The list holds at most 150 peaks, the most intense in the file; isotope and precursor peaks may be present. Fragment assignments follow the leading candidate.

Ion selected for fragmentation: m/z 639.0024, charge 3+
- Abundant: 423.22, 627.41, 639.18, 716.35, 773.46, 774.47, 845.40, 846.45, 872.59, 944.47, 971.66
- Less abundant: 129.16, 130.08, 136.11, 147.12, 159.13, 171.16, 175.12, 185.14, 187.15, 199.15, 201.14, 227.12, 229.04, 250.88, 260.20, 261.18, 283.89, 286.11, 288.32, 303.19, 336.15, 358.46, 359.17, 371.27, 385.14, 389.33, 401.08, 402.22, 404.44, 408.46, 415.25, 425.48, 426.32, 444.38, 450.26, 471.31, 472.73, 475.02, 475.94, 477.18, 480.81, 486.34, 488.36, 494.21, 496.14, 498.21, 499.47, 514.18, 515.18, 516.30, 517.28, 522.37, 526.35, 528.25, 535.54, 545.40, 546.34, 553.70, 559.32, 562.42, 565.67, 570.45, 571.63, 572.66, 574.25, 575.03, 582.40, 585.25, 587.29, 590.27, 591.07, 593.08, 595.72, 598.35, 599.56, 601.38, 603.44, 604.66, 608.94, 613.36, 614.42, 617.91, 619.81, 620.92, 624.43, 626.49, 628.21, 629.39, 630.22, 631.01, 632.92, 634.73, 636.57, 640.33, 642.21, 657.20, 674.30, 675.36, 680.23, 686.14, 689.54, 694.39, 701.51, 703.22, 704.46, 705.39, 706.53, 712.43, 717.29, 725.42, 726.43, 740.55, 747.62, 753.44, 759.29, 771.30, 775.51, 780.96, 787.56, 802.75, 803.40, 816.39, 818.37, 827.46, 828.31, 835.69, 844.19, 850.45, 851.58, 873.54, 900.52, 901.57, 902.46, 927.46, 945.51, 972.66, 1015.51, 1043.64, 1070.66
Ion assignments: 129.16 (y1-H2O), 147.12 (y1 or a1), 175.12 (b1), 260.20 (y2), 286.11 (b2-NH3), 303.19 (b2), 371.27 (y3-H2O), 389.33 (y3), 402.22 (b3), 423.22 (b7++), 471.31 (y4-NH3), 472.73 (b8++), 486.34 (y9++), 488.36 (y4), 498.21 (b4-H2O), 516.30 (b4), 522.37 (b9++), 587.29 (b5), 601.38 (y5), 716.35 (b6), 717.29 (b6 isotope), 773.46 (y7), 774.47 (y7 isotope), 827.46 (b7-H2O), 845.40 (b7), 846.45 (b7 isotope), 872.59 (y8), 873.54 (y8 isotope), 944.47 (b8), 945.51 (b8 isotope), 971.66 (y9), 972.66 (y9 isotope), 1070.66 (y10)
Best candidate: [Carbamyl]-MQVNAEEVVVGDLVEIK
Reliability: likely, 80%
Competing matches: other (unlikely, 20%)
Precursor neutral mass: 1913.985 Da

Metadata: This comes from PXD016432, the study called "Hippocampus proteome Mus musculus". This sample is of Mus musculus origin. Digestion enzyme: trypsin. Tandem mass spectra were obtained on Orbitrap Fusion ETD by means of HCD fragmentation. Low-resolution MS/MS; allow 0.5 m/z on fragment masses.